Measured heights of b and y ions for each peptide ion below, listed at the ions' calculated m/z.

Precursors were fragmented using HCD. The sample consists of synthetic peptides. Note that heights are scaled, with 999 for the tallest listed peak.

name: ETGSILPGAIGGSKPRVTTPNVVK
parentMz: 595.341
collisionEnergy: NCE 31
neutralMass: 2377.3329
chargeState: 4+
msms:
- mz: 147.11
  intensity: 43
  ion: "y1"
- mz: 173.13
  intensity: 24
  ion: "y3²⁺"
- mz: 230.15
  intensity: 7
  ion: "y4²⁺"
- mz: 231.10
  intensity: 37
  ion: "b2"
- mz: 246.18
  intensity: 29
  ion: "y2"
- mz: 288.12
  intensity: 6
  ion: "b3"
- mz: 345.25
  intensity: 5
  ion: "y3"
- mz: 375.15
  intensity: 9
  ion: "b4"
- mz: 461.61
  intensity: 7
  ion: "y13³⁺"
- mz: 480.62
  intensity: 20
  ion: "y14³⁺"
- mz: 488.24
  intensity: 13
  ion: "b5"
- mz: 518.31
  intensity: 25
  ion: "y15³⁺"
- mz: 541.99
  intensity: 17
  ion: "y16³⁺"
- mz: 555.84
  intensity: 8
  ion: "y10²⁺"
- mz: 556.35
  intensity: 14
  ion: "y5"
- mz: 561.00
  intensity: 29
  ion: "y17³⁺"
- mz: 593.35
  intensity: 999
  ion: "y18³⁺"
- mz: 601.32
  intensity: 11
  ion: "b6"
- mz: 619.88
  intensity: 5
  ion: "y11²⁺"
- mz: 631.04
  intensity: 313
  ion: "y19³⁺"
- mz: 663.40
  intensity: 10
  ion: "y12²⁺"
- mz: 668.74
  intensity: 6
  ion: "y20³⁺"
- mz: 691.91
  intensity: 34
  ion: "y13²⁺"
- mz: 698.37
  intensity: 15
  ion: "b7"
- mz: 716.75
  intensity: 10
  ion: "y22³⁺"
- mz: 720.42
  intensity: 233
  ion: "y14²⁺"
- mz: 755.39
  intensity: 8
  ion: "b8"
- mz: 776.96
  intensity: 75
  ion: "y15²⁺"
- mz: 812.48
  intensity: 20
  ion: "y16²⁺"
- mz: 826.43
  intensity: 10
  ion: "b9"
- mz: 840.99
  intensity: 101
  ion: "y17²⁺"
- mz: 889.52
  intensity: 228
  ion: "y18²⁺"
- mz: 946.06
  intensity: 10
  ion: "y19²⁺"

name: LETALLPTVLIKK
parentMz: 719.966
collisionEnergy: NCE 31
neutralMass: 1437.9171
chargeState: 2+
msms:
- mz: 147.11
  intensity: 32
  ion: "y1"
- mz: 243.13
  intensity: 339
  ion: "b2"
- mz: 275.21
  intensity: 95
  ion: "y2"
- mz: 344.18
  intensity: 142
  ion: "b3"
- mz: 388.29
  intensity: 49
  ion: "y3"
- mz: 399.78
  intensity: 29
  ion: "y7²⁺"
- mz: 415.22
  intensity: 181
  ion: "b4"
- mz: 456.32
  intensity: 13
  ion: "y8²⁺"
- mz: 501.38
  intensity: 52
  ion: "y4"
- mz: 512.86
  intensity: 17
  ion: "y9²⁺"
- mz: 528.30
  intensity: 174
  ion: "b5"
- mz: 548.38
  intensity: 17
  ion: "y10²⁺"
- mz: 598.90
  intensity: 88
  ion: "y11²⁺"
- mz: 600.44
  intensity: 17
  ion: "y5"
- mz: 641.39
  intensity: 44
  ion: "b6"
- mz: 663.42
  intensity: 21
  ion: "y12²⁺"
- mz: 701.49
  intensity: 22
  ion: "y6"
- mz: 798.54
  intensity: 999
  ion: "y7"
- mz: 911.63
  intensity: 389
  ion: "y8"
- mz: 1024.71
  intensity: 254
  ion: "y9"
- mz: 1051.64
  intensity: 10
  ion: "b10"
- mz: 1095.75
  intensity: 133
  ion: "y10"
- mz: 1196.80
  intensity: 242
  ion: "y11"
- mz: 1325.84
  intensity: 20
  ion: "y12"

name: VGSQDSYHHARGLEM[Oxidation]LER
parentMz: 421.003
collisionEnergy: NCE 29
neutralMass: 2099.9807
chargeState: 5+
msms:
- mz: 157.10
  intensity: 360
  ion: "b2"
- mz: 175.12
  intensity: 635
  ion: "y1"
- mz: 244.13
  intensity: 77
  ion: "b3"
- mz: 304.16
  intensity: 999
  ion: "y2"
- mz: 372.19
  intensity: 153
  ion: "b4"
- mz: 409.88
  intensity: 152
  ion: "y10³⁺"
- mz: 417.25
  intensity: 859
  ion: "y3"
- mz: 455.57
  intensity: 257
  ion: "y11³⁺"
- mz: 470.23
  intensity: 185
  ion: "b13³⁺"
- mz: 487.21
  intensity: 185
  ion: "b5"
- mz: 509.92
  intensity: 200
  ion: "y12³⁺"
- mz: 510.27
  intensity: 109
  ion: "y8²⁺"
- mz: 513.24
  intensity: 400
  ion: "b14³⁺"
- mz: 538.93
  intensity: 314
  ion: "y13³⁺"
- mz: 545.79
  intensity: 109
  ion: "y9²⁺"
- mz: 564.28
  intensity: 76
  ion: "y4"
- mz: 577.27
  intensity: 710
  ion: "y14³⁺"
- mz: 682.85
  intensity: 157
  ion: "y11²⁺"

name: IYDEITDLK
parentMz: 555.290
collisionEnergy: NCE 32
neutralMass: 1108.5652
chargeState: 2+
msms:
- mz: 147.11
  intensity: 74
  ion: "y1"
- mz: 260.20
  intensity: 273
  ion: "y2"
- mz: 277.15
  intensity: 136
  ion: "b2"
- mz: 375.22
  intensity: 116
  ion: "y3"
- mz: 392.18
  intensity: 69
  ion: "b3"
- mz: 476.27
  intensity: 225
  ion: "y4"
- mz: 498.75
  intensity: 13
  ion: "y8²⁺"
- mz: 521.22
  intensity: 61
  ion: "b4"
- mz: 589.36
  intensity: 152
  ion: "y5"
- mz: 718.40
  intensity: 175
  ion: "y6"
- mz: 833.43
  intensity: 999
  ion: "y7"
- mz: 850.38
  intensity: 19
  ion: "b7"
- mz: 996.49
  intensity: 569
  ion: "y8"

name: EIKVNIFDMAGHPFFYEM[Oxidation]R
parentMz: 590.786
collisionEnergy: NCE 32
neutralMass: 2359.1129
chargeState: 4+
msms:
- mz: 175.12
  intensity: 169
  ion: "y1"
- mz: 243.13
  intensity: 73
  ion: "b2"
- mz: 322.15
  intensity: 253
  ion: "y2"
- mz: 371.23
  intensity: 56
  ion: "b3"
- mz: 470.30
  intensity: 79
  ion: "b4"
- mz: 503.23
  intensity: 191
  ion: "y7²⁺"
- mz: 571.76
  intensity: 143
  ion: "y8²⁺"
- mz: 584.34
  intensity: 483
  ion: "b5"
- mz: 600.27
  intensity: 129
  ion: "y9²⁺"
- mz: 614.26
  intensity: 174
  ion: "y4"
- mz: 635.79
  intensity: 296
  ion: "y10²⁺"
- mz: 701.31
  intensity: 326
  ion: "y11²⁺"
- mz: 729.34
  intensity: 42
  ion: "b18³⁺"
- mz: 758.82
  intensity: 547
  ion: "y12²⁺"
- mz: 761.33
  intensity: 190
  ion: "y5"
- mz: 832.36
  intensity: 136
  ion: "y13²⁺"
- mz: 908.40
  intensity: 104
  ion: "y6"
- mz: 959.52
  intensity: 65
  ion: "b8"
- mz: 1005.45
  intensity: 999
  ion: "y7"
- mz: 1142.51
  intensity: 17
  ion: "y8"
- mz: 1199.53
  intensity: 13
  ion: "y9"

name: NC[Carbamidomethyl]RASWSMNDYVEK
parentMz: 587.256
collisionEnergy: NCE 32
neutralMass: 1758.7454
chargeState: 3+
msms:
- mz: 147.11
  intensity: 228
  ion: "y1"
- mz: 216.09
  intensity: 25
  ion: "b3²⁺"
- mz: 251.61
  intensity: 12
  ion: "b4²⁺"
- mz: 275.08
  intensity: 21
  ion: "b2"
- mz: 276.16
  intensity: 272
  ion: "y2"
- mz: 295.13
  intensity: 16
  ion: "b5²⁺"
- mz: 375.22
  intensity: 225
  ion: "y3"
- mz: 388.17
  intensity: 58
  ion: "b6²⁺"
- mz: 431.18
  intensity: 117
  ion: "b3"
- mz: 431.68
  intensity: 59
  ion: "b7²⁺"
- mz: 449.70
  intensity: 15
  ion: "y7²⁺"
- mz: 493.22
  intensity: 15
  ion: "y8²⁺"
- mz: 502.22
  intensity: 133
  ion: "b4"
- mz: 538.29
  intensity: 453
  ion: "y4"
- mz: 589.25
  intensity: 647
  ion: "b5"
- mz: 653.31
  intensity: 274
  ion: "y5"
- mz: 743.34
  intensity: 69
  ion: "y12²⁺"
- mz: 767.36
  intensity: 999
  ion: "y6"
- mz: 775.33
  intensity: 309
  ion: "b6"
- mz: 823.36
  intensity: 78
  ion: "y13²⁺"
- mz: 862.36
  intensity: 533
  ion: "b7"
- mz: 898.40
  intensity: 521
  ion: "y7"
- mz: 985.43
  intensity: 481
  ion: "y8"
- mz: 993.40
  intensity: 88
  ion: "b8"
- mz: 1171.51
  intensity: 24
  ion: "y9"
- mz: 1222.47
  intensity: 46
  ion: "b10"

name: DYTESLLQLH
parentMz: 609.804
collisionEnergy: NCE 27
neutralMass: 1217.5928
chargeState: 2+
msms:
- mz: 156.08
  intensity: 394
  ion: "y1"
- mz: 269.16
  intensity: 278
  ion: "y2"
- mz: 279.10
  intensity: 526
  ion: "b2"
- mz: 380.15
  intensity: 289
  ion: "b3"
- mz: 397.22
  intensity: 260
  ion: "y3"
- mz: 470.76
  intensity: 210
  ion: "y8²⁺"
- mz: 509.19
  intensity: 48
  ion: "b4"
- mz: 510.30
  intensity: 501
  ion: "y4"
- mz: 552.29
  intensity: 23
  ion: "y9²⁺"
- mz: 596.22
  intensity: 51
  ion: "b5"
- mz: 623.39
  intensity: 240
  ion: "y5"
- mz: 709.30
  intensity: 50
  ion: "b6"
- mz: 710.42
  intensity: 999
  ion: "y6"
- mz: 839.46
  intensity: 628
  ion: "y7"
- mz: 940.51
  intensity: 944
  ion: "y8"
- mz: 1063.53
  intensity: 24
  ion: "b9"

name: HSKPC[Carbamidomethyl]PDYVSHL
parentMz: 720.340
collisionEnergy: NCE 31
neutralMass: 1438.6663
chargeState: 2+
msms:
- mz: 225.10
  intensity: 999
  ion: "b2"
- mz: 269.16
  intensity: 426
  ion: "y2"
- mz: 353.19
  intensity: 165
  ion: "b3"
- mz: 356.19
  intensity: 328
  ion: "y3"
- mz: 411.68
  intensity: 14
  ion: "b7²⁺"
- mz: 455.26
  intensity: 66
  ion: "y4"
- mz: 493.21
  intensity: 39
  ion: "b8²⁺"
- mz: 495.72
  intensity: 12
  ion: "y8²⁺"
- mz: 542.75
  intensity: 51
  ion: "b9²⁺"
- mz: 544.25
  intensity: 114
  ion: "y9²⁺"
- mz: 586.26
  intensity: 47
  ion: "b10²⁺"
- mz: 608.29
  intensity: 154
  ion: "y10²⁺"
- mz: 610.28
  intensity: 42
  ion: "b5"
- mz: 618.32
  intensity: 142
  ion: "y5"
- mz: 651.81
  intensity: 63
  ion: "y11²⁺"
- mz: 654.79
  intensity: 163
  ion: "b11²⁺"
- mz: 822.36
  intensity: 84
  ion: "b7"
- mz: 830.40
  intensity: 260
  ion: "y7"
- mz: 985.42
  intensity: 47
  ion: "b8"
- mz: 990.43
  intensity: 67
  ion: "y8"
- mz: 1084.49
  intensity: 171
  ion: "b9"
- mz: 1087.49
  intensity: 713
  ion: "y9"
- mz: 1171.52
  intensity: 195
  ion: "b10"
- mz: 1215.58
  intensity: 197
  ion: "y10"
- mz: 1302.61
  intensity: 130
  ion: "y11"

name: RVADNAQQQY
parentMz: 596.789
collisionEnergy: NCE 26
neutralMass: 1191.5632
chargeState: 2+
msms:
- mz: 182.08
  intensity: 120
  ion: "y1"
- mz: 256.18
  intensity: 25
  ion: "b2"
- mz: 278.65
  intensity: 6
  ion: "b5²⁺"
- mz: 310.14
  intensity: 219
  ion: "y2"
- mz: 314.16
  intensity: 126
  ion: "b6²⁺"
- mz: 327.21
  intensity: 61
  ion: "b3"
- mz: 378.19
  intensity: 202
  ion: "b7²⁺"
- mz: 438.20
  intensity: 95
  ion: "y3"
- mz: 442.22
  intensity: 412
  ion: "b8²⁺"
- mz: 506.25
  intensity: 454
  ion: "b9²⁺"
- mz: 556.28
  intensity: 153
  ion: "b5"
- mz: 566.26
  intensity: 29
  ion: "y4"
- mz: 627.32
  intensity: 380
  ion: "b6"
- mz: 637.29
  intensity: 15
  ion: "y5"
- mz: 751.34
  intensity: 9
  ion: "y6"
- mz: 755.38
  intensity: 999
  ion: "b7"
- mz: 883.44
  intensity: 726
  ion: "b8"
- mz: 937.40
  intensity: 7
  ion: "y8"
- mz: 1011.50
  intensity: 165
  ion: "b9"

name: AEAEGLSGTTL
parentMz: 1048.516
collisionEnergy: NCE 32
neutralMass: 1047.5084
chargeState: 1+
msms:
- mz: 132.10
  intensity: 17
  ion: "y1"
- mz: 201.09
  intensity: 999
  ion: "b2"
- mz: 233.15
  intensity: 360
  ion: "y2"
- mz: 272.12
  intensity: 663
  ion: "b3"
- mz: 334.20
  intensity: 59
  ion: "y3"
- mz: 391.22
  intensity: 25
  ion: "y4"
- mz: 401.17
  intensity: 213
  ion: "b4"
- mz: 478.25
  intensity: 212
  ion: "y5"
- mz: 571.27
  intensity: 454
  ion: "b6"
- mz: 591.33
  intensity: 84
  ion: "y6"
- mz: 648.36
  intensity: 96
  ion: "y7"
- mz: 658.30
  intensity: 211
  ion: "b7"
- mz: 715.33
  intensity: 113
  ion: "b8"
- mz: 777.40
  intensity: 45
  ion: "y8"
- mz: 816.37
  intensity: 88
  ion: "b9"
- mz: 848.44
  intensity: 35
  ion: "y9"
- mz: 917.42
  intensity: 34
  ion: "b10"

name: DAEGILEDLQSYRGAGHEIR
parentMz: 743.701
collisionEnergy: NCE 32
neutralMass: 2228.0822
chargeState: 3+
msms:
- mz: 175.12
  intensity: 109
  ion: "y1"
- mz: 187.07
  intensity: 325
  ion: "b2"
- mz: 288.20
  intensity: 120
  ion: "y2"
- mz: 316.11
  intensity: 32
  ion: "b3"
- mz: 373.14
  intensity: 274
  ion: "b4"
- mz: 486.22
  intensity: 39
  ion: "b5"
- mz: 573.29
  intensity: 44
  ion: "y10²⁺"
- mz: 693.87
  intensity: 282
  ion: "y12²⁺"
- mz: 739.38
  intensity: 25
  ion: "y7"
- mz: 751.38
  intensity: 282
  ion: "y13²⁺"
- mz: 815.90
  intensity: 396
  ion: "y14²⁺"
- mz: 872.44
  intensity: 999
  ion: "y15²⁺"
- mz: 928.98
  intensity: 99
  ion: "y16²⁺"
- mz: 957.50
  intensity: 386
  ion: "y17²⁺"
- mz: 1022.02
  intensity: 117
  ion: "y18²⁺"

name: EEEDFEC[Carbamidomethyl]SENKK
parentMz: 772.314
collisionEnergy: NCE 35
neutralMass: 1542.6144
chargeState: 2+
msms:
- mz: 147.11
  intensity: 294
  ion: "y1"
- mz: 259.09
  intensity: 555
  ion: "b2"
- mz: 275.21
  intensity: 182
  ion: "y2"
- mz: 389.25
  intensity: 447
  ion: "y3"
- mz: 518.29
  intensity: 153
  ion: "y4"
- mz: 521.24
  intensity: 383
  ion: "y8²⁺"
- mz: 578.75
  intensity: 237
  ion: "y9²⁺"
- mz: 605.33
  intensity: 499
  ion: "y5"
- mz: 643.27
  intensity: 367
  ion: "y10²⁺"
- mz: 765.36
  intensity: 999
  ion: "y6"
- mz: 894.40
  intensity: 739
  ion: "y7"
- mz: 1041.47
  intensity: 639
  ion: "y8"
- mz: 1156.49
  intensity: 685
  ion: "y9"
- mz: 1285.54
  intensity: 435
  ion: "y10"

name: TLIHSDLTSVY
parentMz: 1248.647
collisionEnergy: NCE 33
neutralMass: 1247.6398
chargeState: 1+
msms:
- mz: 215.14
  intensity: 118
  ion: "b2"
- mz: 328.22
  intensity: 42
  ion: "b3"
- mz: 465.28
  intensity: 620
  ion: "b4"
- mz: 552.31
  intensity: 308
  ion: "b5"
- mz: 667.34
  intensity: 999
  ion: "b6"
- mz: 780.43
  intensity: 615
  ion: "b7"
- mz: 881.47
  intensity: 303
  ion: "b8"
- mz: 921.43
  intensity: 314
  ion: "y8"
- mz: 968.50
  intensity: 176
  ion: "b9"
- mz: 1034.52
  intensity: 57
  ion: "y9"
- mz: 1067.57
  intensity: 121
  ion: "b10"

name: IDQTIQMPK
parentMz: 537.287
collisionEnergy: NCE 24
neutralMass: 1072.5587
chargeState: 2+
msms:
- mz: 147.11
  intensity: 76
  ion: "y1"
- mz: 229.12
  intensity: 541
  ion: "b2"
- mz: 244.17
  intensity: 527
  ion: "y2"
- mz: 252.14
  intensity: 6
  ion: "y4²⁺"
- mz: 308.68
  intensity: 6
  ion: "y5²⁺"
- mz: 357.18
  intensity: 292
  ion: "b3"
- mz: 375.21
  intensity: 479
  ion: "y3"
- mz: 423.23
  intensity: 432
  ion: "y7²⁺"
- mz: 458.22
  intensity: 177
  ion: "b4"
- mz: 480.74
  intensity: 104
  ion: "y8²⁺"
- mz: 503.26
  intensity: 423
  ion: "y4"
- mz: 571.31
  intensity: 69
  ion: "b5"
- mz: 616.35
  intensity: 433
  ion: "y5"
- mz: 699.37
  intensity: 82
  ion: "b6"
- mz: 717.40
  intensity: 839
  ion: "y6"
- mz: 830.41
  intensity: 119
  ion: "b7"
- mz: 845.45
  intensity: 830
  ion: "y7"
- mz: 960.48
  intensity: 999
  ion: "y8"